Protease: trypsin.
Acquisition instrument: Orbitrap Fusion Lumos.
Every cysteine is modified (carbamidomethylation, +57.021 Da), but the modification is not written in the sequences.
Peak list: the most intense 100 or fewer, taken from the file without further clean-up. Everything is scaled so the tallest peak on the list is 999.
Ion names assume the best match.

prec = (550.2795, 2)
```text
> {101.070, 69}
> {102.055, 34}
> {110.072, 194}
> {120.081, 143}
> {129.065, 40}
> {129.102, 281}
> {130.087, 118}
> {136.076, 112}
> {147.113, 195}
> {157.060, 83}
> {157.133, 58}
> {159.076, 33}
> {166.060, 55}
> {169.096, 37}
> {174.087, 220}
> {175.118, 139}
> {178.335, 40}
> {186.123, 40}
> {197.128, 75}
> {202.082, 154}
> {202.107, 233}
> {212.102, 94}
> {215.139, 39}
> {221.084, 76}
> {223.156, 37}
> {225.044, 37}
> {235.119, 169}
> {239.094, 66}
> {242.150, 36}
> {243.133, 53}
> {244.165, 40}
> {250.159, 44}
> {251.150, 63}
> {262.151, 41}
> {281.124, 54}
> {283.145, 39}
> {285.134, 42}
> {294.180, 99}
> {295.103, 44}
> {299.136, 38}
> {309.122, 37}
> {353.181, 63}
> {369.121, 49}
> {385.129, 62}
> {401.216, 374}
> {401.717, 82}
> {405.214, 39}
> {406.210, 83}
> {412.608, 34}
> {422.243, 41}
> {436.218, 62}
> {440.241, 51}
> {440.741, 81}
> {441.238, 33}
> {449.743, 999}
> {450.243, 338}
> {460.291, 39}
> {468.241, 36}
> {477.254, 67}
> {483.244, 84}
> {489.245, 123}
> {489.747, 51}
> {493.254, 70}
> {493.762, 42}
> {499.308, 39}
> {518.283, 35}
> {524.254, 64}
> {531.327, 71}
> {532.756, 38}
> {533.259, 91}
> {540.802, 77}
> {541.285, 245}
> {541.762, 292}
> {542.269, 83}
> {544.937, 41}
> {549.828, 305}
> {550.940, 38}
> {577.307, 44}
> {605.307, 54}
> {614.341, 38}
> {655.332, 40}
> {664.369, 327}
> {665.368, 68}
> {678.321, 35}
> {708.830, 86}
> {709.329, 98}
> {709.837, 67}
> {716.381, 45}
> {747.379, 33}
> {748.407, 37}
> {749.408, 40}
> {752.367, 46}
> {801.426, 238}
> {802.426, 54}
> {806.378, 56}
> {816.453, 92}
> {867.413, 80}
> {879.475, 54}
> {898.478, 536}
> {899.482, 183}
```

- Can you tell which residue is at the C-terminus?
  Lysine (K)

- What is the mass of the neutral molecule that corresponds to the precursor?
  Evaluating 2 × (m/z − 1.00728) gives 1098.544 Da.

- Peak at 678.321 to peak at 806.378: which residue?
  Subtraction gives 128.057, which matches the residue mass of glutamine (Q) (128.059).

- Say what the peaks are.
  101.070	imm Q
102.055	imm E
110.072	imm H
120.081	imm F
129.102	y1-18
130.087	y1-17
147.113	y1
174.087	a2
202.082	b2
215.139	int LE-28
223.156	int HL-28
235.119	int PH
243.133	int LE
251.150	int HL
281.124	b3-18
294.180	y2
299.136	b3
401.216	y6^2+
401.717	y6^2+ 13C
405.214	y3-17
422.243	y3
440.741	y7-18^2+
449.743	y7^2+
450.243	y7^2+ 13C
493.254	y8^2+
541.762	parent-17^2+
542.269	parent-17^2+ 13C
605.307	int PHLEQ
664.369	y5
665.368	y5 13C
678.321	b6
752.367	int PHLEQF
801.426	y6
802.426	y6 13C
806.378	b7
898.478	y7
899.482	y7 13C

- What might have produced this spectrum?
  NSPHLEQFK (0.99)

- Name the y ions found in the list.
  y1, y2, y3, y5, y6, y7 and y8.

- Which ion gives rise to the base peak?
  m/z 449.743 is identified as y7^2+, representing the last 7 residues (PHLEQFK), charge 2+.

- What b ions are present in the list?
  b2, b3, b6 and b7.